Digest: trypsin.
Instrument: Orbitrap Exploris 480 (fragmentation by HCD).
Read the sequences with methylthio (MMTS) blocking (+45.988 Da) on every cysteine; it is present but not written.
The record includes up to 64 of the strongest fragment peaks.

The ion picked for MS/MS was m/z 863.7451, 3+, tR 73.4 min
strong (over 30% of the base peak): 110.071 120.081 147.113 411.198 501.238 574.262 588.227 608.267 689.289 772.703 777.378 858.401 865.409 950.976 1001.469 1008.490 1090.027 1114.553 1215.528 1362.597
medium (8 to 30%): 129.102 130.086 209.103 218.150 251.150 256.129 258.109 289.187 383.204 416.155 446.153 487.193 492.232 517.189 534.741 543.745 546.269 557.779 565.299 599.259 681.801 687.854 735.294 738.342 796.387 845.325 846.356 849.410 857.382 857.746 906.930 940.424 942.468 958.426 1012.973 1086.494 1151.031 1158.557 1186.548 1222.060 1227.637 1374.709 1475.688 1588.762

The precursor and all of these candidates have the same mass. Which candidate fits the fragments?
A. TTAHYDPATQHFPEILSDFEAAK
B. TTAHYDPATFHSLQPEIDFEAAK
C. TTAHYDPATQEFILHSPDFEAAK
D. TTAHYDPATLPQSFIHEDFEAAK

C. b and y ions matched to peaks: 19 for A, 18 for B, 35 for C and 18 for D.

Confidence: very high
Explained peaks:
| m/z | ion |
|---|---|
| 110.07 | Imm-H |
| 120.08 | Imm-F |
| 129.10 | y(1)-H2O |
| 130.09 | y(1)-NH3 |
| 147.11 | y(1) |
| 209.10 | internal-AH |
| 218.15 | y(2) |
| 251.15 | internal-LH |
| 256.13 | b(3)-H2O |
| 258.11 | internal-QE |
| 289.19 | y(3) |
| 383.20 | a(4) |
| 411.20 | b(4) |
| 416.16 | internal-HYD |
| 487.19 | internal-AHYD |
| 492.23 | y(9)-H2O^2+ |
| 501.24 | y(9)^2+ |
| 534.74 | b(10)-H2O^2+ |
| 543.75 | b(10)^2+ |
| 546.27 | a(5) |
| 557.78 | y(10)^2+ |
| 565.30 | y(5) |
| 574.26 | b(5) |
| 599.26 | b(11)-H2O^2+ |
| 608.27 | b(11)^2+ |
| 681.80 | b(12)^2+ |
| 687.85 | y(12)^2+ |
| 689.29 | b(6) |
| 738.34 | b(13)^2+ |
| 772.70 | y(20)^3+ |
| 777.38 | y(7) |
| 796.39 | y(21)^3+ |
| 857.38 | b(8) |
| 857.75 | prec-H2O^3+ |
| 906.93 | b(16)^2+ |
| 940.42 | b(9)-H2O |
| 942.47 | y(17)-NH3^2+ |
| 950.98 | y(17)^2+ |
| 958.43 | b(9) |
| 1001.47 | y(9) |
| 1008.49 | y(18)^2+ |
| 1012.97 | b(18)^2+ |
| 1086.49 | b(10) |
| 1090.03 | y(19)^2+ |
| 1114.55 | y(10) |
| 1151.03 | b(20)^2+ |
| 1158.56 | y(20)^2+ |
| 1186.55 | b(21)^2+ |
| 1215.53 | b(11) |
| 1222.06 | b(22)^2+ |
| 1227.64 | y(11) |
| 1362.60 | b(12) |
| 1374.71 | y(12) |
| 1475.69 | b(13) |
| 1588.76 | b(14) |